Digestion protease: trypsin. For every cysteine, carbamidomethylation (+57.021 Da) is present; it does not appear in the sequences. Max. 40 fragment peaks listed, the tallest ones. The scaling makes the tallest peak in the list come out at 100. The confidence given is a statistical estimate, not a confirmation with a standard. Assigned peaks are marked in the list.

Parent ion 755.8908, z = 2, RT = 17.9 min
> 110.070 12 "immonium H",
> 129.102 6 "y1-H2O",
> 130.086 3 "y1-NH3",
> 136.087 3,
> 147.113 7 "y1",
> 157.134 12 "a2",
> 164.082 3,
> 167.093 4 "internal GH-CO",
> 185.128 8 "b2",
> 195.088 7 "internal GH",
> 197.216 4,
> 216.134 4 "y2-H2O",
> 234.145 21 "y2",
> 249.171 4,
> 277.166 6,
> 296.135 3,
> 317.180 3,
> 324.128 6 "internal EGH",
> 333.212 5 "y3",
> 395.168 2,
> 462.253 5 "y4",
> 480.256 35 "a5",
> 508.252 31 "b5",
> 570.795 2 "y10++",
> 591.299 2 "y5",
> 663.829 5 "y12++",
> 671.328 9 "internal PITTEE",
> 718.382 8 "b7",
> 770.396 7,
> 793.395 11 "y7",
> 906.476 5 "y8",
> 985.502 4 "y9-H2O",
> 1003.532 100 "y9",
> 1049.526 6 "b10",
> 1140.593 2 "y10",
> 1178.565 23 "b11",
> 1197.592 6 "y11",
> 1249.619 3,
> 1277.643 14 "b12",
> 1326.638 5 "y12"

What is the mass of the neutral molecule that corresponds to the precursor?
Using (m/z − 1.00728) × 2, the mass is 1509.767 Da.

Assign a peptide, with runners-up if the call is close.
AIEGHPITTEEVSK (confidence 0.99)